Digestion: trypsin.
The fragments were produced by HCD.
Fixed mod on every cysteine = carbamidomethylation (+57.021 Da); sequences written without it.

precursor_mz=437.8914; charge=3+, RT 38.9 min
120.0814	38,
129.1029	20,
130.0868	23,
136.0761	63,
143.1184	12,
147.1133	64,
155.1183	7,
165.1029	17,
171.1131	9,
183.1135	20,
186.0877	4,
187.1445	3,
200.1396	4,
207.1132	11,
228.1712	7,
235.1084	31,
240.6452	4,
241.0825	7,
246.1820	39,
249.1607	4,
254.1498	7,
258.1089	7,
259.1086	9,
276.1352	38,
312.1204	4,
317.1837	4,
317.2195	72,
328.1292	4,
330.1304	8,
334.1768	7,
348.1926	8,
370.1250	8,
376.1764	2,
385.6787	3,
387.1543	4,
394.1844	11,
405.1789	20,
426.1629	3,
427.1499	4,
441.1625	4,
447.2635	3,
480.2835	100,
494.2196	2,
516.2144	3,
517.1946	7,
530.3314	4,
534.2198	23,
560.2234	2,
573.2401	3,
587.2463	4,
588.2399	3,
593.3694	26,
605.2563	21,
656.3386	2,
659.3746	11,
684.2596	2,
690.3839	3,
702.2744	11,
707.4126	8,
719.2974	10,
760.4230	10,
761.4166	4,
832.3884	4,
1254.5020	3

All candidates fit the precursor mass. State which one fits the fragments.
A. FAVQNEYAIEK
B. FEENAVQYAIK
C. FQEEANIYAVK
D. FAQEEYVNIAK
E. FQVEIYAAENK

Candidate C: FQEEANIYAVK.

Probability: 99%
Assignments:
120.0814: immonium F
129.1029: y1-H2O+
130.0868: y1-NH3+
136.0761: immonium Y
143.1184: internal-AV-CO
147.1133: y1+
171.1131: internal-AV
186.0877: internal-AN
207.1132: internal-YA-CO
228.1712: y2-H2O+
235.1084: internal-YA
240.6452: y4++
246.1820: y2+
258.1089: internal-QE
259.1086: b2-NH3+
276.1352: b2+
312.1204: internal-EEA-H2O
317.2195: y3+
330.1304: internal-EEA
334.1768: internal-YAV
348.1926: internal-IYA
387.1543: internal-QEE
405.1789: b3+
447.2635: internal-IYAV
480.2835: y4+
516.2144: b4-H2O+
517.1946: b4-NH3+
534.2198: b4+
587.2463: b5-H2O+
593.3694: y5+
605.2563: b5+
656.3386: precursor++
690.3839: y6-NH3+
702.2744: b6-NH3+
707.4126: y6+
719.2974: b6+
761.4166: y7-NH3+
832.3884: b7+